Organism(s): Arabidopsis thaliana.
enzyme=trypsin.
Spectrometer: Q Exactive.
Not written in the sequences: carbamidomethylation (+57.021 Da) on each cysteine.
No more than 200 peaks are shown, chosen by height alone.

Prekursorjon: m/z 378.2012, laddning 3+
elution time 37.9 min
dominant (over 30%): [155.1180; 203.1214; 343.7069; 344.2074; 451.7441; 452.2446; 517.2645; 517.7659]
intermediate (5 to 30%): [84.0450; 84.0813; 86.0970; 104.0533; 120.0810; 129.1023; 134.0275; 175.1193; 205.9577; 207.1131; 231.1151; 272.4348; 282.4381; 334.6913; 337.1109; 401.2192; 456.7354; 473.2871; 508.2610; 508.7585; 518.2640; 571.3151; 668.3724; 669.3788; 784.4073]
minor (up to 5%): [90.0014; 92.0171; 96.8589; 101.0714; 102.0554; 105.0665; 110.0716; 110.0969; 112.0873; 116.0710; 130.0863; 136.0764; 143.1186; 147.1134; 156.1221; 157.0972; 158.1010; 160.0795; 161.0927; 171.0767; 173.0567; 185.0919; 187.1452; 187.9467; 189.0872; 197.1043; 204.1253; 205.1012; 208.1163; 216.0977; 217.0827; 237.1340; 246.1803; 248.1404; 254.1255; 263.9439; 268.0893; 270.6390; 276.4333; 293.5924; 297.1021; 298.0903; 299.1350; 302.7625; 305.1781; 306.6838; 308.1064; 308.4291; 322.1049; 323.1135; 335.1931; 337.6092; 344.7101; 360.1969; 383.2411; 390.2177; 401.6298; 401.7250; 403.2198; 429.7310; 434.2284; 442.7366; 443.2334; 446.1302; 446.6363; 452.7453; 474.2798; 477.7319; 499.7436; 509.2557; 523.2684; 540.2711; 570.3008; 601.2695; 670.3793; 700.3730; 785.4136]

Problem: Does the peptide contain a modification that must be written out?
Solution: Modifications to report: none.

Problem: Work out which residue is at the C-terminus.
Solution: Arginine, R.

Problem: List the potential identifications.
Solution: VMTDGRLNAR
Estimated probability: 99%

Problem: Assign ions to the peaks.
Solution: 86.0970 immonium L/I; 104.0533 immonium M; 112.0873 immonium R-NH3; 173.0567 int DG; 175.1193 y1; 189.0872 int TD-CO; 203.1214 a2; 204.1253 a2 M+1; 217.0827 int TD; 231.1151 b2; 306.6838 y5-NH3++; 343.7069 y6++; 344.2074 y6++ M+1; 344.7101 y6++ M+2; 360.1969 y3; 401.2192 y7++; 401.7250 y7++ M+1; 442.7366 y8-H2O++; 443.2334 y8-NH3++; 451.7441 y8++; 452.2446 y8++ M+1; 452.7453 y8++ M+2; 473.2871 y4; 508.2610 y9-H2O++; 508.7585 y9-H2O++ M+1; 509.2557 y9-H2O++ M+2; 517.2645 y9++; 517.7659 y9++ M+1; 518.2640 y9++ M+2; 669.3788 y6-NH3; 670.3793 y6-NH3 M+1; 784.4073 y7-NH3; 785.4136 y7-NH3 M+1

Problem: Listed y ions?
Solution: y1, y3, y4, y6, y7, y8 and y9.

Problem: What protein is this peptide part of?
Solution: Mitochondrial import receptor subunit TOM40-1 (TOM40-1, Q9LHE5), residues 111 to 120; number of other genes with the same peptide: 2.

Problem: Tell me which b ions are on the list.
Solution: b2.